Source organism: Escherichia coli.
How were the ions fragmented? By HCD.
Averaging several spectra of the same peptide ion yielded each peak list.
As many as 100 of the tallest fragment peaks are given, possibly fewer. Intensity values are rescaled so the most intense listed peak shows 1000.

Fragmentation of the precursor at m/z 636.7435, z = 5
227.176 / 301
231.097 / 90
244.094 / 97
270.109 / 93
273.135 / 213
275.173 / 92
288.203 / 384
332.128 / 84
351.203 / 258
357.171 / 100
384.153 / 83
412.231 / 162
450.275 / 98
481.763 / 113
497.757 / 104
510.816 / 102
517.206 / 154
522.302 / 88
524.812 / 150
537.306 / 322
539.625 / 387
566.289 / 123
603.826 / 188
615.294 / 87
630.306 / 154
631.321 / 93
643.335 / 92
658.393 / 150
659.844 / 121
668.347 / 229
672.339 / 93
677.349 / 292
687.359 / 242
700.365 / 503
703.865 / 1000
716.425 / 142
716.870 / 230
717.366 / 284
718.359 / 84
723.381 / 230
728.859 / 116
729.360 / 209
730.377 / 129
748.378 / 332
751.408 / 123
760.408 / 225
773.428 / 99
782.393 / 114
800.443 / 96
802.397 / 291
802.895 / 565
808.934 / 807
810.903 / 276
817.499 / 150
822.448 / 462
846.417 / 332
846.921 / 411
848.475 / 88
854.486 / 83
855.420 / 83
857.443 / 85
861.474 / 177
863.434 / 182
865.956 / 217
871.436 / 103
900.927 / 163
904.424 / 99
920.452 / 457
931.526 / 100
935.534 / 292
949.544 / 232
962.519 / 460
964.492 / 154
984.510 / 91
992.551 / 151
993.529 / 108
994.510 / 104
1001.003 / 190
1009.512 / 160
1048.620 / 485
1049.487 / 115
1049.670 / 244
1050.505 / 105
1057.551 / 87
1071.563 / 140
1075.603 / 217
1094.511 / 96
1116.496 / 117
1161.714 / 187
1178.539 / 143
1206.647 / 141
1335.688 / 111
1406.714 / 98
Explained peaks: b(2) 227.176, int(TE) 231.097, y(3) 275.173, int(AEM) 332.128, y(4) 412.231, y(9)²⁺ 481.763, b(10)²⁺ 524.812, y(15)³⁺ 539.625, y(11)²⁺ 603.826, y(12)²⁺ 668.347, y(6) 677.349, y(13)²⁺ 703.865, y(14)-H2O²⁺ 751.408, y(14)²⁺ 760.408, y(15)²⁺ 808.934, b(8)-H2O 817.499, y(16)-H2O²⁺ 857.443, y(8) 861.474, b(9) 949.544, y(9) 962.519, y(19)-H2O²⁺ 1001.003, b(10) 1048.620, y(10) 1075.603, y(11) 1206.647, y(12) 1335.688, y(13) 1406.714
Sequence: LLAITHVSNVLGTEN[+0.9840]PLAEMITLAHQHGAK, probability 99%
Formula: C140H231N39O43S
Protein match: Cysteine desulfurase (sufS, P77444)
Residues whose order the peaks leave open: A3-N9, L11-N15, L23-A24, H25-Q26, G28-K30